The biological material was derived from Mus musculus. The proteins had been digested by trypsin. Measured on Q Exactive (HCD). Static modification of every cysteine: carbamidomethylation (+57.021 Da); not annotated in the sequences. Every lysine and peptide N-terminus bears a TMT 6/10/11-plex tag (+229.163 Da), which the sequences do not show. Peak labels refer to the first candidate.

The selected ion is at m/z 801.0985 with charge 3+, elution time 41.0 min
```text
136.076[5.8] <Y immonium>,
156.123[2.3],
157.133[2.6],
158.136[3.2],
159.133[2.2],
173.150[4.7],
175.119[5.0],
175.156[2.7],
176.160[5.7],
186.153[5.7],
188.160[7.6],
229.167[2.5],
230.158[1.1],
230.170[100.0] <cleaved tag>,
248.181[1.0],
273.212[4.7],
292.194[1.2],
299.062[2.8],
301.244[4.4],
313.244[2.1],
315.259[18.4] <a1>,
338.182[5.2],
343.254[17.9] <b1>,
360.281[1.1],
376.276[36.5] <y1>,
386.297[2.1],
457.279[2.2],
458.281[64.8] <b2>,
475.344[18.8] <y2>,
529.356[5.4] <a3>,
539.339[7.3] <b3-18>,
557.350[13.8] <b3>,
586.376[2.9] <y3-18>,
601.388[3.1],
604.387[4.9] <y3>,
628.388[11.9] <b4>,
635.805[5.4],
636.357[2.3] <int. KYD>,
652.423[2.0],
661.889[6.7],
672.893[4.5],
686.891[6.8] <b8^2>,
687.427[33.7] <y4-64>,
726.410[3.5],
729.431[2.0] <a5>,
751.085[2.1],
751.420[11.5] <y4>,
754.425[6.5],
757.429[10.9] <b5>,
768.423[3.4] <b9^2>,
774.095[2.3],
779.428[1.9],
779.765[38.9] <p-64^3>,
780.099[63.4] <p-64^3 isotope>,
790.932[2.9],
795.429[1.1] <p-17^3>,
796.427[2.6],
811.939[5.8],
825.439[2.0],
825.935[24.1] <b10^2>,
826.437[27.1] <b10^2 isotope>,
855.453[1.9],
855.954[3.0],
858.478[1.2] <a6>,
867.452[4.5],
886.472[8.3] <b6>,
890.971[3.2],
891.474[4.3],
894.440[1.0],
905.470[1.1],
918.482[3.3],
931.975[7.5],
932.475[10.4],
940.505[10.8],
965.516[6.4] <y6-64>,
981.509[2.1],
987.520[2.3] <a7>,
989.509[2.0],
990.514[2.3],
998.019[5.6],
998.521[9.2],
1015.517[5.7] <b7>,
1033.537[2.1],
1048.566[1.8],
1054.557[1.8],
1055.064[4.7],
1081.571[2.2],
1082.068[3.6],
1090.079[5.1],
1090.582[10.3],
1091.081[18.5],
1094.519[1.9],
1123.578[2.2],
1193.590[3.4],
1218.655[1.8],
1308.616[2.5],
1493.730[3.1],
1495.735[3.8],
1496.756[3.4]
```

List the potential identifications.
IDVAEEEKYDM(+15.99)EVK
P(correct): 99%
Other candidates: n/a

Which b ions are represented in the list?
b1, b2, b3, b4, b5, b6, b7, b8, b9 and b10.

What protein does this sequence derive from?
Troponin I, fast skeletal muscle (Tnni2, P13412), residues 72 to 85.